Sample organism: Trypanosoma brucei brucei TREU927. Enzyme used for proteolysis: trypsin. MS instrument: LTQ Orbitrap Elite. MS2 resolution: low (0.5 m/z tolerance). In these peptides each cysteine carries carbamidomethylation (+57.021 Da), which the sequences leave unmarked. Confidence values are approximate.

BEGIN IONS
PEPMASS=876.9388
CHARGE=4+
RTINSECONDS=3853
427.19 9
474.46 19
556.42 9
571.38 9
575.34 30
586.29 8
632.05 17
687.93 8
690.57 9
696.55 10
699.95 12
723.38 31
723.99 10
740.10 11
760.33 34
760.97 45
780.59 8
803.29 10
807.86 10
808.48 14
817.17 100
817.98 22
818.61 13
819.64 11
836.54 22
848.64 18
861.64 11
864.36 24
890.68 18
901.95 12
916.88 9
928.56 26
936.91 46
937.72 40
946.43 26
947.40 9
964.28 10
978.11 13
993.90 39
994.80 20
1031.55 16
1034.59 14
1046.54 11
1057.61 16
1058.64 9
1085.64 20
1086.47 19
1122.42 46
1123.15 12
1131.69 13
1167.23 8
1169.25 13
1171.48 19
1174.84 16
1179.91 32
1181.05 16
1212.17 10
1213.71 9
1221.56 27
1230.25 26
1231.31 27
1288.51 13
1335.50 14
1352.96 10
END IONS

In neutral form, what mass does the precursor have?
The expression (m/z − 1.00728) × 4 evaluates to 3503.726 Da.

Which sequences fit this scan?
1) LHRPNMSPLTDEQIEEGLRDPCLLDTLWR [0.99]

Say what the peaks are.
474.46 y3 | 575.34 y4 | 690.57 y5 | 936.91 y15(2+) | 993.90 y16(2+) | 1057.61 y17(2+) | 1122.42 y18(2+) | 1179.91 y19(2+) | 1230.25 y20(2+) | 1335.50 y22(2+) | 836.54 b7 | 1046.54 b9 | 632.05 b11(2+) | 696.55 b12(2+) | 760.33 b13(2+) | 817.17 b14(2+) | 946.43 b16(2+) | 687.93 b18(3+) | 740.10 b19(3+)